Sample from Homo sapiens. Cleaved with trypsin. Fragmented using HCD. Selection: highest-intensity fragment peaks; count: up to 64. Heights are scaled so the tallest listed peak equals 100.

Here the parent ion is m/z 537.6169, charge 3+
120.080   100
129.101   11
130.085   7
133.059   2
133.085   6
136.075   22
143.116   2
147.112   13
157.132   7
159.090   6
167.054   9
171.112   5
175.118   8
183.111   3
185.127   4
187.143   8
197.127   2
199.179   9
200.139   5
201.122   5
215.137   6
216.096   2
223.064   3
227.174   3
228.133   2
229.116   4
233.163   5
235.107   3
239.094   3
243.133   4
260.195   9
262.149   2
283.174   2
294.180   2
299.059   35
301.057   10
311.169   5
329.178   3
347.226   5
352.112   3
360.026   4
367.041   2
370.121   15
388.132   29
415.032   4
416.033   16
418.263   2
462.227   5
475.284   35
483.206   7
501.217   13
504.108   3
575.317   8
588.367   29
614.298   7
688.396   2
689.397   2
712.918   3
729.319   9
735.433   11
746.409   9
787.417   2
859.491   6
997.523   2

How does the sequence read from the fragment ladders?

Precursor record: m/z 537.6169 | charge 3+ | neutral mass 1609.829 Da.

y ions read from the C-terminal end; the starting point is water plus a proton (19.018):
y1 147.112: +128.094 = K
y2 260.195: +113.083 = L/I
y3 347.226: +87.031 = S
y4 418.263: +71.037 = A
y5 475.284: +57.021 = G
y6 588.367: +113.083 = L/I
y7 735.433: +147.066 = F
y9 997.523: +262.090 = a mass that would fit D + F, or M + M
Gap between the last y ion and the whole peptide (MH+): 613.31 = residues left unassigned

Reading from the N-terminal end, the b series starts at a proton (1.007):
b(n) 388.132: +387.125 = residues left unassigned
b(n) 501.217: +113.085 = L/I
b(n) 614.298: +113.081 = L/I
b(n) 729.319: +115.021 = D

Between the cleavages of b 729.319 and y 735.433, by the precursor mass: 147.09 = F

Putting the steps together: <gap 387.125>LLDFFLGASLK. This is not a full sequence. I and L are not distinguished.

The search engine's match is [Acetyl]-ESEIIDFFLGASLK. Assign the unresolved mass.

The gap of 387.125 is [Acetyl]-ESE, calculated 387.128.
Calculated mass 1609.824 Da; observed 1609.829 Da.

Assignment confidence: 0.99
Assigned peaks: {"120.08": "immonium F", "129.10": "y1-H2O", "130.09": "y1-NH3", "143.12": "int(LG-CO)", "147.11": "y1", "171.11": "int(LG)", "199.18": "int(II-CO)", "201.12": "y4-NH3^2", "215.14": "int(EI-CO)", "216.10": "int(GAS)", "227.17": "int(II)", "229.12": "int(ID)", "243.13": "int(EI)", "260.20": "y2", "329.18": "int(LGAS)", "347.23": "y3", "370.12": "b3-H2O", "388.13": "b3", "418.26": "y4", "475.28": "y5", "483.21": "b4-H2O", "501.22": "b4", "588.37": "y6", "614.30": "b5", "729.32": "b6", "735.43": "y7", "997.52": "y9"}